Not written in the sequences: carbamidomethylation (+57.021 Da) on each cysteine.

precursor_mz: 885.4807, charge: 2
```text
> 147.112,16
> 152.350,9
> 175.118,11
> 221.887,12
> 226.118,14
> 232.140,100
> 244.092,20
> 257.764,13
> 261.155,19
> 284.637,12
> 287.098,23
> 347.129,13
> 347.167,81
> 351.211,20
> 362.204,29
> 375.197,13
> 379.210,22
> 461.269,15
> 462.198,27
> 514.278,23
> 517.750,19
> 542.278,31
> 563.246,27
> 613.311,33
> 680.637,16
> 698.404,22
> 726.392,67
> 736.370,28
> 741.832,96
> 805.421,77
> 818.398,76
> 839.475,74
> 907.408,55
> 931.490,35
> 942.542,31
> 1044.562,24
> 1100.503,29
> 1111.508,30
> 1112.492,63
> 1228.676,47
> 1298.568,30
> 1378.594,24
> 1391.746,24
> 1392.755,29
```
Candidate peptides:
1. LGAHYALILGGNEVTNK (50%)
2. IGAHYALILGGNEVTNK (50%)
Assignments (first sequence): 147.112: y1; 261.155: y2; 351.211: a4; 362.204: y3; 379.210: b4; 461.269: y4; 514.278: y10-NH3++; 542.278: b5; 613.311: b6; 726.392: b7; 818.398: y8; 839.475: b8; 931.490: y9; 1044.562: y10; 1228.676: y12; 1391.746: y13; 1392.755: y13 isotope

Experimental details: Sample details: organism: Bdellovibrio bacteriovorus; material: cells; extract: whole cell extract; method: Q Exactive, HCD, 120 min gradient. Enzyme: trypsin. Method used for fragmentation: HCD.